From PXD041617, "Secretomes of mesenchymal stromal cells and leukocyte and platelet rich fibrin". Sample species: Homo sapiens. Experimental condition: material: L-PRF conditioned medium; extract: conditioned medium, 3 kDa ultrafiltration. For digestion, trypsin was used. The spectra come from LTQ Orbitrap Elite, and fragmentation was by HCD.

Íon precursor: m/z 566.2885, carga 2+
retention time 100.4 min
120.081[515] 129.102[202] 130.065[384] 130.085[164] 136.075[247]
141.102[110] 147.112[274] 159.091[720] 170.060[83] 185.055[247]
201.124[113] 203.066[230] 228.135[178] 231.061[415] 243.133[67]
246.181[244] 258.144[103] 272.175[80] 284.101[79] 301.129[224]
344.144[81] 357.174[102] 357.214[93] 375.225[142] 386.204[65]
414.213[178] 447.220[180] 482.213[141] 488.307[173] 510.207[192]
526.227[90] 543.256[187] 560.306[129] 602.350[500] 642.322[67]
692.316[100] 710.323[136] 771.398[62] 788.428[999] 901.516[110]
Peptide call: DDIWNLEVK (almost certain, 99%)
Modifications: none | Elemental formula: C51H78N12O17 | Calculated mass: 1130.5608 Da | Explained intensity: 64% | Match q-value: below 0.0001 | Taxon: Homo sapiens | Precursor neutral mass: 1130.562 Da | Peptide ends: one end was not made by the enzyme | Stretches of unproven order: none
Annotated peaks: 129.102 y1-18; 130.085 y1-17; 147.112 y1; 159.091 imm(W); 203.066 a2; 228.135 internal NL; 231.061 b2; 243.133 internal LE; 246.181 y2; 301.129 internal WN; 344.144 b3; 357.174 internal NLE; 357.214 y3-18; 375.225 y3; 386.204 y6-17^2; 414.213 internal IWN; 488.307 y4; 543.256 internal WNLE; 602.350 y5; 771.398 y6-17; 788.428 y6; 901.516 y7